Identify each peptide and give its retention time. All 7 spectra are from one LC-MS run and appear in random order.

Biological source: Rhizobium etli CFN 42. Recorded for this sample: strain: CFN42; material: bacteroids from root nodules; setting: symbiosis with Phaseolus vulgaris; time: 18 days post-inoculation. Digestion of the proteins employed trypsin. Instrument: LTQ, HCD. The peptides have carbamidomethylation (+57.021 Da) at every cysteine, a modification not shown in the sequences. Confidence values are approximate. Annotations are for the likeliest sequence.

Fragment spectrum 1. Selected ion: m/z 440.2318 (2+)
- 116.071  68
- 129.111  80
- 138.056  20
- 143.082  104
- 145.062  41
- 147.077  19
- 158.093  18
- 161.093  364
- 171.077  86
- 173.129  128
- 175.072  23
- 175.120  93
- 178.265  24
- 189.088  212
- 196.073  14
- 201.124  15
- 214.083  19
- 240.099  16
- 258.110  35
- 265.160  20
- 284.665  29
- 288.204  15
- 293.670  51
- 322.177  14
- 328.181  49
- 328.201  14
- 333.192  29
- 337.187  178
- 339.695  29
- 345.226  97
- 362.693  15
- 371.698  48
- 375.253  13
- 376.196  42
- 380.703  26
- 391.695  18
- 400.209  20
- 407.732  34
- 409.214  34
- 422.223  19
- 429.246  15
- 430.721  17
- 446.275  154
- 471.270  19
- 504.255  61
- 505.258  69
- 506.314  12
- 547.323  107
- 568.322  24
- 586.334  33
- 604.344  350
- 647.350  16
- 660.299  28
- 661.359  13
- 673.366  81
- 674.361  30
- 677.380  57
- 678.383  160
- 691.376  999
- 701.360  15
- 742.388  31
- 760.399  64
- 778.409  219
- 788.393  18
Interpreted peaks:
y1 +R 175.120
y2 +L 288.204
y3 +G 345.226
y4 +T 446.275
y5 +T 547.323
y6 +G 604.344
y7 +S 691.376
y8 +S 778.409
b2 +TS 189.088
y1-NH3 158.093
y3-NH3 328.201
y4-NH3 429.246
y5-H2O 2+ 265.160
y6-H2O 586.334
y6-H2O 2+ 293.670
y7-H2O 673.366
y7-H2O 2+ 337.187
y8-H2O 760.399
y8-H2O 2+ 380.703
b2-H2O 171.077
b3-H2O 258.110
a2 161.093
internal SG 145.062
internal SS-CO 147.077
internal SS 175.072
Assignment: TSSGTTGLR (almost certain, 99%)
RT: 28.6 min

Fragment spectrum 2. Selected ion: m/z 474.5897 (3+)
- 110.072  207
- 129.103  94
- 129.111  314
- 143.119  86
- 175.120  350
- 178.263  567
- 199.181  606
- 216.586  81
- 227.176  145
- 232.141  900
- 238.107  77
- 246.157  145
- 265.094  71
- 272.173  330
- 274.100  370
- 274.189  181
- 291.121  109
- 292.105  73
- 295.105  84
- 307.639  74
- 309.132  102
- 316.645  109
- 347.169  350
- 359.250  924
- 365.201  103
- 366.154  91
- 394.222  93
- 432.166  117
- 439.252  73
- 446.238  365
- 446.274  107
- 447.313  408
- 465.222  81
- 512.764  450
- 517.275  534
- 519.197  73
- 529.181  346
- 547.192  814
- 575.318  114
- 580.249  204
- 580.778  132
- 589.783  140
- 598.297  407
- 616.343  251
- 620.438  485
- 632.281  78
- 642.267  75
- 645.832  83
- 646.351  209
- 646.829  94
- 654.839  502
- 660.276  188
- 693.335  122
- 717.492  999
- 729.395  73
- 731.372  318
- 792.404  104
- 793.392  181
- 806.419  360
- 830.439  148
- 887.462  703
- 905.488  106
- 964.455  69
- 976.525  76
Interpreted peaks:
y1 +R 175.120
y2 +G 232.141
y3 +N(+0.98) 347.169
y4 +V 446.238
y5 +A 517.275
y6 +V 616.343
y7 +D 731.372
y8 +V 830.439
y9 +G 887.462
y10 2+ +H 512.764
y12 2+ +GN 598.297
y13 2+ +L 654.839
b2 +IL 227.176
b8 806.419
b9 +V 905.488
b10 +A 976.525
y12-NH3 2+ 589.783
y13-H2O 2+ 645.832
a2 199.181
internal GNH 309.132
internal GNHG 366.154
imm H 110.072
Assignment: ILGNHGVDVAVN(+0.98)GR (almost certain, 99%)
RT: 72.1 min

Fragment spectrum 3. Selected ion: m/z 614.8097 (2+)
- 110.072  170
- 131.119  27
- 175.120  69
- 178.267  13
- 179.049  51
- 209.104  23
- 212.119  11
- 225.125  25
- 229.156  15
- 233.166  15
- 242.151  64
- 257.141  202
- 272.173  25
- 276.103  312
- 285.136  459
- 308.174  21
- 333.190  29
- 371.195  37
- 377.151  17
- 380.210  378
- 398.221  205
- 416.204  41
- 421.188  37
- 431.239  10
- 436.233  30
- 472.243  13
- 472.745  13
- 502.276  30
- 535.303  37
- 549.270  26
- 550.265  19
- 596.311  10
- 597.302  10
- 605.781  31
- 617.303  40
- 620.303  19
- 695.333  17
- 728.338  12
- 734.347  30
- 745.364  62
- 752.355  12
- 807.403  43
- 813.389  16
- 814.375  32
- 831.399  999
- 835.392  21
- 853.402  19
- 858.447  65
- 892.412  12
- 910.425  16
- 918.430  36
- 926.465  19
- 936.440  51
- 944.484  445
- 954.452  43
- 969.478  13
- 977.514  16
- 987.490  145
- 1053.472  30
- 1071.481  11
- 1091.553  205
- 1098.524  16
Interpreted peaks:
y1 +R 175.120
y3 +TG 333.190
y5 +SE 549.270
y6 +A 620.303
y7 +N 734.347
y8 +P 831.399
y8 2+ 416.204
y9 +I 944.484
y9 2+ 472.745
y10 +F 1091.553
b2 +HF 285.136
b3 +I 398.221
y8-H2O 813.389
y8-NH3 814.375
y9-H2O 926.465
b3-H2O 380.210
a2 257.141
imm H 110.072
Assignment: HFIPNASETGR (almost certain, 99%)
RT: 45.1 min

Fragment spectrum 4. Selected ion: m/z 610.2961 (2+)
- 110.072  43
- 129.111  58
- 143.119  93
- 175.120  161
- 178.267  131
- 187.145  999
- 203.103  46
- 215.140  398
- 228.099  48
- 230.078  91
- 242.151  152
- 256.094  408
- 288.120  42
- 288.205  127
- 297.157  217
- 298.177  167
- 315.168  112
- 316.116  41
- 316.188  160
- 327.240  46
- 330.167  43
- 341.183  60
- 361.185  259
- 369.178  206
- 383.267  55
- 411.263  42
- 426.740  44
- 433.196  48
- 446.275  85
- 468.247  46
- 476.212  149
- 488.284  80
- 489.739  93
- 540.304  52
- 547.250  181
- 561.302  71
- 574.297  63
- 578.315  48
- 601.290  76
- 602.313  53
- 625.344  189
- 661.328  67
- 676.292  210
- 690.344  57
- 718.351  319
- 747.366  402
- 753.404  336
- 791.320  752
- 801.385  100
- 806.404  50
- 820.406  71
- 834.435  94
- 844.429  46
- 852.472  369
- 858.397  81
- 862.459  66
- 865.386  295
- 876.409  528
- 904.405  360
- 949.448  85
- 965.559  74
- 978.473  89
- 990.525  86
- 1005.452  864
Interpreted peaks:
y1 +R 175.120
y3 +GE 361.185
y4 +N(+0.98) 476.212
y5 +A 547.250
y6 +E 676.292
y7 +D 791.320
y8 +I 904.405
y9 +T 1005.452
b2 +TL 215.140
b3 +T 316.188
b3-H2O 298.177
b4-H2O 411.263
a2 187.145
precursor-H2O 2+ 601.290
internal DEA 316.116
internal TID 330.167
Assignment: TLTIDEAN(+0.98)GER (almost certain, 99%)
RT: 63.7 min

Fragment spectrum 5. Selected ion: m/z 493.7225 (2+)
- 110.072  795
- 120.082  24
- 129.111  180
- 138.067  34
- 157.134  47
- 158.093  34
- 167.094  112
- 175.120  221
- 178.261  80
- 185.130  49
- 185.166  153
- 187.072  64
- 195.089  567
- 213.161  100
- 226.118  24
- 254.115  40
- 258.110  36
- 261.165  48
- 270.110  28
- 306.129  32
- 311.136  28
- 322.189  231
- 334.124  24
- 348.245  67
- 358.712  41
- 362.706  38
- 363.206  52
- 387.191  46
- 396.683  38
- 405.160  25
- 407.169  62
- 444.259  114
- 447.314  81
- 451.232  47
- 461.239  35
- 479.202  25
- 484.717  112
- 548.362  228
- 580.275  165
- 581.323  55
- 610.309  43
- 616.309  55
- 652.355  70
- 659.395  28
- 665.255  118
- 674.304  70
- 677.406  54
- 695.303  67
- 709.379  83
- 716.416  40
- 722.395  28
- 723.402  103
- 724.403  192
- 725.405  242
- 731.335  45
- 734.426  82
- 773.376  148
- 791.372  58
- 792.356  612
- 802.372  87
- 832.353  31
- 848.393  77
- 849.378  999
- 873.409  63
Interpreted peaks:
y1 +R 175.120
y2 +F 322.189
y3 +Q(+0.98) 451.232
y4 +E 580.275
y5 +D 695.303
y6 +P 792.356
y6 2+ 396.683
y7 +G 849.378
b2 +HG 195.089
b4 +PD 407.169
b6 +EQ(+0.98) 665.255
y1-NH3 158.093
y7-NH3 832.353
a2 167.094
precursor-H2O 2+ 484.717
internal GPD 270.110
imm H 110.072
imm F 120.082
Assignment: HGPDEQ(+0.98)FR (almost certain, 99%)
RT: 32.3 min

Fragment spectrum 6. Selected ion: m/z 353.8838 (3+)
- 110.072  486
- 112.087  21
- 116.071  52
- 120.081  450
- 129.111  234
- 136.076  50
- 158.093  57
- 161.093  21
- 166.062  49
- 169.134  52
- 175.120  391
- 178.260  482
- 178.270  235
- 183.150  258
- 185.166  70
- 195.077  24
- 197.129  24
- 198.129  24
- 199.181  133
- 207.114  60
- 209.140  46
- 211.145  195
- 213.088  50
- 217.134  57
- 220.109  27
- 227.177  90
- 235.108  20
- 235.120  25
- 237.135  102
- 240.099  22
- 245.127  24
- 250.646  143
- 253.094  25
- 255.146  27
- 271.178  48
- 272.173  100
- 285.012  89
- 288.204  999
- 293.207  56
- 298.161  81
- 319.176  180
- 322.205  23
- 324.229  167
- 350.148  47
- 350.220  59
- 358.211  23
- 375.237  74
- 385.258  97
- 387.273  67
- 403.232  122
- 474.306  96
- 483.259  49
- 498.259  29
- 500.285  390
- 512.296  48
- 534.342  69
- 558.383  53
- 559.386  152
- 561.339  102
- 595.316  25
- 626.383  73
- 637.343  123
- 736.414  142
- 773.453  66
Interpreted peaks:
y1 +R 175.120
y2 +I 288.204
y3 +D 403.232
y4 +P 500.285
y4 2+ 250.646
y5 +H 637.343
y5 2+ 319.176
y6 +V 736.414
b2 +PI 211.145
b3 +I 324.229
y1-NH3 158.093
y2-NH3 271.178
y4-NH3 483.259
a2 183.150
internal II-CO 199.181
internal VH-CO 209.140
internal PD 213.088
internal II 227.177
internal HP 235.120
internal VH 237.135
internal HPD 350.148
internal IVH 350.220
imm H 110.072
imm R-NH3 112.087
Assignment: PIIVHPDIR (almost certain, 99%)
RT: 69.2 min

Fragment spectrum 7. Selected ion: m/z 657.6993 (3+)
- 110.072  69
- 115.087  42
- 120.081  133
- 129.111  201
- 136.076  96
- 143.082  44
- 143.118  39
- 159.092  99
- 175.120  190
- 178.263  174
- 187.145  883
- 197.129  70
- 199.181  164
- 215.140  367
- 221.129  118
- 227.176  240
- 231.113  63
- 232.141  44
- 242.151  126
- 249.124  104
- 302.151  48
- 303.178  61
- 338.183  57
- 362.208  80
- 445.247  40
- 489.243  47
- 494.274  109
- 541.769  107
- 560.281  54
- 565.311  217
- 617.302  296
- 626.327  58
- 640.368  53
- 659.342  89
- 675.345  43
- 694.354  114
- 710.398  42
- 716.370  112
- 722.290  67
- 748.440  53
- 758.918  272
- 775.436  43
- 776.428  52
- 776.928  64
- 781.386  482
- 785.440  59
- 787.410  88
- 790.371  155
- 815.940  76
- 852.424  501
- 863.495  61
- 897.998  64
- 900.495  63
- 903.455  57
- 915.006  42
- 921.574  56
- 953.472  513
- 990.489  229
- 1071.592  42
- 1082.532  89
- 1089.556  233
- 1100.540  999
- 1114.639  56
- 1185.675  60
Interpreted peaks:
y1 +R 175.120
y2 +Q 303.178
y4 +GE 489.243
y5 +A 560.281
y6 +G 617.302
y7 +V 716.370
y8 +A 787.410
y9 +L 900.495
y14 2+ 710.398
y15 2+ +P 758.918
y16 2+ +N 815.940
y18 2+ +VV 915.006
b2 +AA 143.082
b3 +V 242.151
b11 1071.592
a2 115.087
imm H 110.072
Assignment: AAVVNPPHATILAVGAGEQR (almost certain, 99%)
RT: 99.0 min